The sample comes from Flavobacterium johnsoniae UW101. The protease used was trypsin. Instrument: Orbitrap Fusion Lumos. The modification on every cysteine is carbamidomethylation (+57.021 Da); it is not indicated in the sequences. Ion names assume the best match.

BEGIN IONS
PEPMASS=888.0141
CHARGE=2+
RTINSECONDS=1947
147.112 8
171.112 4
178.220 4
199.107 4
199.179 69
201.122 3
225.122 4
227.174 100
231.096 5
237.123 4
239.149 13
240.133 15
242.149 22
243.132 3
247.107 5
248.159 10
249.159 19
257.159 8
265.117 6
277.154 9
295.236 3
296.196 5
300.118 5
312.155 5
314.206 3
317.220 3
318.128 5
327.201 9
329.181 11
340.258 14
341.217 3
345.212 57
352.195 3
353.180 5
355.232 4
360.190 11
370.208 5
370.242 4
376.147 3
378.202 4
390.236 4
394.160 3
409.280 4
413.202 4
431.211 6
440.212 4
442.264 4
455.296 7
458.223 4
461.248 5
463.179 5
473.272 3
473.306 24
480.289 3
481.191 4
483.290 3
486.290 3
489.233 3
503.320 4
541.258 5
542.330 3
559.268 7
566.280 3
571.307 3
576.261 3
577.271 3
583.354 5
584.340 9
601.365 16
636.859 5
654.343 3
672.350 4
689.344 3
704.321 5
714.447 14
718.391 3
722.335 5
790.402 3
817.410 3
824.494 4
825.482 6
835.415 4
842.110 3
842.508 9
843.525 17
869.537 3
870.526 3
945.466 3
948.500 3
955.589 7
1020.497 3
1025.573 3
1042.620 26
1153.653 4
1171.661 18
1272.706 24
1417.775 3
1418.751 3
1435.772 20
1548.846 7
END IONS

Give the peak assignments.
y1: 147.112
y2: 248.159
y3: 345.212
y4: 473.306
y5: 601.365
y6: 714.447
y7: 842.508
y8: 955.589
y9: 1042.620
y10: 1171.661
y11: 1272.706
y11++: 636.859
y12: 1435.772
y12++: 718.391
y13: 1548.846
b2: 227.174
b3: 340.258
b4: 503.320
y3-H2O: 327.201
y4-H2O: 455.296
y5-H2O: 583.354
y5-NH3: 584.340
y7-H2O: 824.494
y7-NH3: 825.482
y10-H2O: 1153.653
y12-NH3: 1418.751
a2: 199.179
int(PT-CO): 171.112
int(PT): 199.107
int(SL): 201.122
int(TE): 231.096
int(YT-CO): 237.123
int(LQ): 242.149
int(YT-H2O): 247.107
int(IY-CO): 249.159
int(QK): 257.159
int(YT): 265.117
int(IY): 277.154
int(TES-H2O): 300.118
int(TES): 318.128
int(SLQ): 329.181
int(LQI): 355.232
int(IYT-H2O): 360.190
int(QIQ): 370.208
int(IQK): 370.242
int(YTE-H2O): 376.147
int(IYT): 378.202
int(LIY): 390.236
int(YTE): 394.160
int(TESL): 431.211
int(SLQI): 442.264
int(ESLQ): 458.223
int(YTES): 481.191
int(LQIQ): 483.290

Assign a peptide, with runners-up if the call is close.
- ILIYTESLQIQKPTK (firm)

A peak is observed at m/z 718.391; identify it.
mz=718.391; ion=y12++; description=the last 12 residues (YTESLQIQKPTK), charge 2+

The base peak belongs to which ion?
The ion b2 gives the peak at m/z 227.174; it corresponds to the first 2 residues (IL), charge 1+.

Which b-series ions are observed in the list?
b2, b3 and b4.